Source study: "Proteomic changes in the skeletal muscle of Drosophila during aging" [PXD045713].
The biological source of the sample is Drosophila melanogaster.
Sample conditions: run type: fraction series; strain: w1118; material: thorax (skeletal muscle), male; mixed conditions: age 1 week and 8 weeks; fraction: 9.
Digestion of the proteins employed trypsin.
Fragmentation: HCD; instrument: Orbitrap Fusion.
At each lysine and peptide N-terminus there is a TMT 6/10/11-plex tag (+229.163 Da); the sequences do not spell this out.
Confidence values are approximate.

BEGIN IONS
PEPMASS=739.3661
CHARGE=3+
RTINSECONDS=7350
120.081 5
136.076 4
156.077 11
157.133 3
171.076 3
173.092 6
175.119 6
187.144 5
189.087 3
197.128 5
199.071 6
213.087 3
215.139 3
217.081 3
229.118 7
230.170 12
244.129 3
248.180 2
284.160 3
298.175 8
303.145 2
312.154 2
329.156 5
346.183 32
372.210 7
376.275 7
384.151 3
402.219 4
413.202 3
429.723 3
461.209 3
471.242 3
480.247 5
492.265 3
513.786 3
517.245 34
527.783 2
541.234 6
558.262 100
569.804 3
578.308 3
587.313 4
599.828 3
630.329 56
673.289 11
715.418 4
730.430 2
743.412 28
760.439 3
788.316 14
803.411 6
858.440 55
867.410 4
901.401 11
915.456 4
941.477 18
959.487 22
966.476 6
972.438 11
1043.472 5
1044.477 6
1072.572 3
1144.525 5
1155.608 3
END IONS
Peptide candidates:
* GDDLLDTLTAAIDDPDNGR | 99%
Mods: only the fixed ones
Theoretical neutral mass: 2215.0807 Da
Precursor error: -1.9 ppm
Cleavages seen: 16 of 18
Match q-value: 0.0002
Protein: Carboxylic ester hydrolase (Est-Q, Q9VP25)
Measured neutral mass: 2215.076 Da
Residues whose order the peaks leave open: G1-D2, N17-G18
Identified fragments:
173.092 TA internal
175.119 y1
187.144 TL-CO internal
189.087 DT-CO internal
197.128 TL-H2O internal
199.071 DT-H2O internal
213.087 DP internal
215.139 TL internal
217.081 DT internal
229.118 DL internal
230.170 intact tag
244.129 TAA internal
329.156 y3-NH3
346.183 y3
384.151 PDNG internal
402.219 b2
461.209 y4
517.245 b3
541.234 y5-NH3
558.262 y5
630.329 b4
673.289 y6
715.418 a5
743.412 b5
788.316 y7
858.440 b6
901.401 y8
941.477 b7-H2O
959.487 b7
972.438 y9
1043.472 y10
1044.477 y10 13C
1072.572 b8
1144.525 y11
1155.608 b9-H2O